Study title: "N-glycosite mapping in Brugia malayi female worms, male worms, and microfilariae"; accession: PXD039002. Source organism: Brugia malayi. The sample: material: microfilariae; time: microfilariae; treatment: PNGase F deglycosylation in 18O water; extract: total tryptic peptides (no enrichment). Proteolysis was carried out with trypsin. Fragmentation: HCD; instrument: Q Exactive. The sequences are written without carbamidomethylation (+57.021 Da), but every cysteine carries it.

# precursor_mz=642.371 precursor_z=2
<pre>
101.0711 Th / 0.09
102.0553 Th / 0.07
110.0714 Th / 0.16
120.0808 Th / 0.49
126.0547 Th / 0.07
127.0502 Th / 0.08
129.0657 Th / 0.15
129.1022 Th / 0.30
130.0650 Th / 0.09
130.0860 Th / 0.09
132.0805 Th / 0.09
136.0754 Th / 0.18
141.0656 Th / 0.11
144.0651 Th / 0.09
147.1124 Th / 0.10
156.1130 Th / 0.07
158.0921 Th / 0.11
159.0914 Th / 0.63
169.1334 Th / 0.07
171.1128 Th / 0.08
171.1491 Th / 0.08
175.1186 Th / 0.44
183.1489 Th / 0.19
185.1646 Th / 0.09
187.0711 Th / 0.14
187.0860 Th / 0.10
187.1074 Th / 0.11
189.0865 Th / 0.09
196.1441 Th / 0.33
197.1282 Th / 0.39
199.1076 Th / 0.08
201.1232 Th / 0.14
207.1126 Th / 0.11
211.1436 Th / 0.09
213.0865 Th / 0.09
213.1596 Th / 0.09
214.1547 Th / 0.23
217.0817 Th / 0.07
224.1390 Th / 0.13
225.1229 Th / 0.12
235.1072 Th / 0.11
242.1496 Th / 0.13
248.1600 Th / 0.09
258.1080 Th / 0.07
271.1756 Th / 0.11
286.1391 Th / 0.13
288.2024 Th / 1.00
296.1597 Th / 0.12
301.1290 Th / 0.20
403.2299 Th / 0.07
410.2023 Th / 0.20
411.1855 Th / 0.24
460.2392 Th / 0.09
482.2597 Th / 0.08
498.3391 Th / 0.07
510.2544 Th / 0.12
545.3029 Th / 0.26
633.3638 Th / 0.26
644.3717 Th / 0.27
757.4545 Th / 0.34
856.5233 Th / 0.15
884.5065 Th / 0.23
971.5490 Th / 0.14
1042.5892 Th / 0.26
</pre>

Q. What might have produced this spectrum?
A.
- QLADVLVAADIR (99%)

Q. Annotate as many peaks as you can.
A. 101.0711 -> a(1), 158.0921 -> y(1)-NH3, 171.1128 -> int VA, 175.1186 -> y(1), 185.1646 -> int VL-CO, 187.0711 -> int AD, 213.1596 -> int VL, 214.1547 -> a(2), 224.1390 -> b(2)-H2O, 225.1229 -> b(2)-NH3, 242.1496 -> b(2), 258.1080 -> int AAD, 271.1756 -> y(2)-NH3, 286.1391 -> int ADV, 288.2024 -> y(2), 296.1597 -> b(3)-NH3, 403.2299 -> y(3), 410.2023 -> b(4)-H2O, 411.1855 -> b(4)-NH3, 510.2544 -> b(5)-NH3, 545.3029 -> y(5), 633.3638 -> prec-H2O++, 644.3717 -> y(6), 757.4545 -> y(7), 856.5233 -> y(8), 971.5490 -> y(9), 1042.5892 -> y(10)

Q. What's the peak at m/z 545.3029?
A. The identity of the m/z 545.3029 peak is y(5): the last 5 residues (AADIR), charge 1+.

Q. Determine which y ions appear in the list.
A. y1, y2, y3, y5, y6, y7, y8, y9 and y10.

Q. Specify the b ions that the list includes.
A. b2.

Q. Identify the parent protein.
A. Bm6087 (Bm6087, A0A0H5S2U1), residues 100 to 111.